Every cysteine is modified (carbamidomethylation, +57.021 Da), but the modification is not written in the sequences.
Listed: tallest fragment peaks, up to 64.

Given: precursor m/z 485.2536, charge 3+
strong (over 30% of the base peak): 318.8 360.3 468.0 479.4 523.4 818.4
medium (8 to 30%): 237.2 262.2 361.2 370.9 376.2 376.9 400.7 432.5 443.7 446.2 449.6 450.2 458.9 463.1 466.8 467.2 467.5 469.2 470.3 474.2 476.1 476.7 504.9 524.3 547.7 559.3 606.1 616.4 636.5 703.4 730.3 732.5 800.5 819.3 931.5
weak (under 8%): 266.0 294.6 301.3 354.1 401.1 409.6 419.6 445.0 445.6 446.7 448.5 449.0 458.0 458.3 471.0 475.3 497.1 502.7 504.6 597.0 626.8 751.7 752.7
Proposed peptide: SRSDLGSDLYGKR - confident
PTMs: none; Molecular formula: C60H100N20O22; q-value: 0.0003; Residues the ladder does not order: S1-R2, S3-D4, G11-R13
Fragment assignments:
ion	m/z
y(4)	523.4
precursor-H2O 3+	479.4
b(8)	818.4
y(3)	360.3
y(5) 2+	318.8
y(4) isotope	524.3
y(9) 2+	504.9
b(8)-H2O 2+	400.7
b(8) isotope	819.3
y(6) 2+	376.2
b(4)	446.2
b(7)	703.4
b(5)	559.3
b(9)	931.5
y(5)	636.5
y(11) 2+	606.1
b(10) 2+	547.7
y(3) isotope	361.2
y(4) 2+	262.2
b(6)	616.4
y(8) 2+	448.5

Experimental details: Source species: Arabidopsis thaliana. Sample details: strain: Col-0; material: seedlings; time: 12 days growth; extract: Strep-Tactin affinity purification of TST-AGO1 complexes. Protease for the digest: trypsin. Data were collected with CID fragmentation on Orbitrap Fusion. Fragment masses are of low resolution, good to about 0.5 m/z.